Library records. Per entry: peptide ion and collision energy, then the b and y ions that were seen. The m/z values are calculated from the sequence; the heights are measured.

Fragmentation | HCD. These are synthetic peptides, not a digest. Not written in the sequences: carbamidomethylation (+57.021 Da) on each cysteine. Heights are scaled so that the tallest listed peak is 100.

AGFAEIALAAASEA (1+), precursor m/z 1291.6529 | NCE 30
[276.134, 14] (b3)
[347.171, 20] (b4)
[377.167, 2] (y4)
[476.214, 47] (b5)
[589.298, 46] (b6)
[660.335, 100] (b7)
[773.419, 50] (b8)
[816.446, 8] (y9)
[844.456, 59] (b9)
[915.493, 29] (b10)
[986.531, 6] (b11)

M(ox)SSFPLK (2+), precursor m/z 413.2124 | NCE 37
[147.113, 62] (y1)
[235.075, 15] (b2)
[260.197, 30] (y2)
[322.107, 3] (b3)
[357.250, 100] (y3)
[504.318, 14] (y4)
[591.350, 5] (y5)
[678.382, 5] (y6)

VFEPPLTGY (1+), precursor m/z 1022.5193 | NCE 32
[247.144, 4] (b2)
[340.150, 4] (y3)
[376.187, 2] (b3)
[473.239, 1] (b4)
[550.287, 11] (y5)
[570.292, 2] (b5)
[647.340, 100] (y6)
[683.376, 3] (b6)
[784.424, 5] (b7)
[841.445, 2] (b8)

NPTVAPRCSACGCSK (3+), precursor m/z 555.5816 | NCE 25
[212.103, 14] (b2)
[313.151, 4] (b3)
[412.219, 2] (b4)
[451.197, 3] (y4)
[483.256, 2] (b5)
[543.218, 3] (y9²⁺)
[591.744, 75] (y10²⁺)
[611.228, 6] (y5)
[627.263, 100] (y11²⁺)
[676.797, 56] (y12²⁺)
[682.265, 2] (y6)
[727.321, 48] (y13²⁺)
[775.847, 9] (y14²⁺)

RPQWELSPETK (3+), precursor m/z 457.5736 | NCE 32
[147.113, 33] (y1)
[191.614, 3] (b3²⁺)
[237.632, 19] (y4²⁺)
[248.160, 65] (y2)
[254.161, 86] (b2)
[281.148, 6] (y5²⁺)
[284.653, 3] (b4²⁺)
[337.690, 3] (y6²⁺)
[349.174, 6] (b5²⁺)
[377.203, 11] (y3)
[382.220, 66] (b3)
[402.211, 2] (y7²⁺)
[405.716, 5] (b6²⁺)
[449.233, 11] (b7²⁺)
[474.256, 100] (y4)
[497.759, 2] (b8²⁺)
[561.288, 73] (y5)
[562.280, 19] (b9²⁺)
[568.299, 85] (b4)
[607.806, 2] (y10²⁺)
[674.372, 49] (y6)
[697.342, 86] (b5)
[803.415, 10] (y7)
[810.426, 20] (b6)
[897.458, 2] (b7)

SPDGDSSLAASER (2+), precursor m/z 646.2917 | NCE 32
[175.119, 20] (y1)
[185.092, 44] (b2)
[300.119, 40] (b3)
[304.162, 5] (y2)
[357.140, 12] (b4)
[391.194, 25] (y3)
[462.231, 38] (y4)
[472.167, 38] (b5)
[533.268, 69] (y5)
[559.199, 9] (b6)
[602.776, 100] (y12²⁺)
[733.384, 49] (y7)
[759.316, 3] (b8)
[820.416, 78] (y8)
[830.353, 3] (b9)
[901.390, 1] (b10)
[935.443, 28] (y9)
[992.464, 83] (y10)
[1107.491, 83] (y11)
[1117.464, 3] (b12)
[1204.544, 3] (y12)

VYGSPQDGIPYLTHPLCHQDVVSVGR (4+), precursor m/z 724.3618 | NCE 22
[263.139, 31] (b2)
[320.160, 6] (b3)
[407.193, 22] (b4)
[660.004, 19] (y17³⁺)
[683.848, 6] (y12²⁺)
[716.705, 3] (y19³⁺)
[755.048, 3] (y20³⁺)
[802.902, 3] (y14²⁺)
[830.085, 100] (y22³⁺)
[859.096, 6] (y23³⁺)
[859.444, 12] (y15²⁺)
[878.103, 44] (y24³⁺)
[917.436, 3] (b9)
[932.457, 6] (y25³⁺)
[989.502, 31] (y17²⁺)

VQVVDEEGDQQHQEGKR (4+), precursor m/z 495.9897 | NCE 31
[175.119, 16] (y1)
[180.621, 2] (y3²⁺)
[228.134, 70] (b2)
[303.214, 2] (y2)
[327.203, 33] (b3)
[337.509, 1] (y8³⁺)
[360.235, 13] (y3)
[375.851, 2] (y9³⁺)
[377.701, 12] (y6²⁺)
[394.859, 5] (y10³⁺)
[426.271, 9] (b4)
[441.731, 4] (y7²⁺)
[489.278, 10] (y4)
[505.760, 18] (y8²⁺)
[541.298, 10] (b5)
[563.273, 17] (y9²⁺)
[591.784, 100] (y10²⁺)
[617.337, 17] (y5)
[656.305, 27] (y11²⁺)
[670.341, 7] (b6)
[720.827, 15] (y12²⁺)
[754.395, 17] (y6)
[778.340, 45] (y13²⁺)
[827.874, 10] (y14²⁺)
[882.454, 5] (y7)
[1010.513, 2] (y8)

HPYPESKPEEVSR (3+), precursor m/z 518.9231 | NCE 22
[235.119, 27] (b2)
[358.682, 50] (y6²⁺)
[398.182, 5] (b3)
[420.206, 5] (b7²⁺)
[466.246, 40] (y8²⁺)
[490.262, 5] (y4)
[579.293, 48] (y10²⁺)
[619.305, 2] (y5)
[624.278, 22] (b5)
[660.825, 43] (y11²⁺)
[709.352, 100] (y12²⁺)
[711.310, 10] (b6)
[716.357, 43] (y6)
[839.405, 10] (b7)